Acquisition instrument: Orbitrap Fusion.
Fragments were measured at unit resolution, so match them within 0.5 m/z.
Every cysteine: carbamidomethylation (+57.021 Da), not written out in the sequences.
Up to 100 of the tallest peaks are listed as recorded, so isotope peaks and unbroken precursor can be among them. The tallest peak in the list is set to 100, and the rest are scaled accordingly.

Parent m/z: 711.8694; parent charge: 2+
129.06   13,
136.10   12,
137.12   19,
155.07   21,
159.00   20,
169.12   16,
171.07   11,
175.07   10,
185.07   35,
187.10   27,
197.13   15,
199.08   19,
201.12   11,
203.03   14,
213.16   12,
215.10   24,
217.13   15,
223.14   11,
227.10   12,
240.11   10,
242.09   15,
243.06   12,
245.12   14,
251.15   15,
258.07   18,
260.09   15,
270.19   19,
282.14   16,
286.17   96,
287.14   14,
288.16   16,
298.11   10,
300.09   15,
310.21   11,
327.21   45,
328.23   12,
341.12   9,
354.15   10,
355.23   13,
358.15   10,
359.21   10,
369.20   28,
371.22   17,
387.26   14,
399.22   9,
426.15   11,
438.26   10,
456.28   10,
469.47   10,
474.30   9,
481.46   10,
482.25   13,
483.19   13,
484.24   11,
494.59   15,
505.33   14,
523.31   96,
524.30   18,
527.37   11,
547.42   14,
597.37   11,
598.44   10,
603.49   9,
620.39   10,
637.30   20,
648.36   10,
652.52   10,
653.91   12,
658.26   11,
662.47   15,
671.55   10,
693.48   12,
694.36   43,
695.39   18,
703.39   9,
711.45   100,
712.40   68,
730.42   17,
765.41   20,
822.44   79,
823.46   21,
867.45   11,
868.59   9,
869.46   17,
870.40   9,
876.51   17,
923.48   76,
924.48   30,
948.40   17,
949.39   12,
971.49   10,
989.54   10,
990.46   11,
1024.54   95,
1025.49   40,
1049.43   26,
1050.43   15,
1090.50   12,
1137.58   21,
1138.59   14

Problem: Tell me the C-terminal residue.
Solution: The residue is lysine (K).

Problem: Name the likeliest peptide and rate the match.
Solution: {"ADVLTTGAGNPVGDK(+8.01)": "99%"}

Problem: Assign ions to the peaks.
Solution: 155.07 y1 | 270.19 y2 | 327.21 y3 | 426.15 y4 | 523.31 y5 | 637.30 y6 | 694.36 y7 | 765.41 y8 | 822.44 y9 | 923.48 y10 | 1024.54 y11 | 1137.58 y12 | 187.10 b2 | 286.17 b3 | 399.22 b4 | 658.26 b7 | 137.12 y1-18 | 310.21 y3-17 | 505.33 y5-18 | 169.12 b2-18 | 482.25 b5-18 | 159.00 a2 | 258.07 a3 | 371.22 a4 | 524.30 y5 M+1 | 695.39 y7 M+1 | 823.46 y9 M+1 | 924.48 y10 M+1 | 1025.49 y11 M+1 | 1138.59 y12 M+1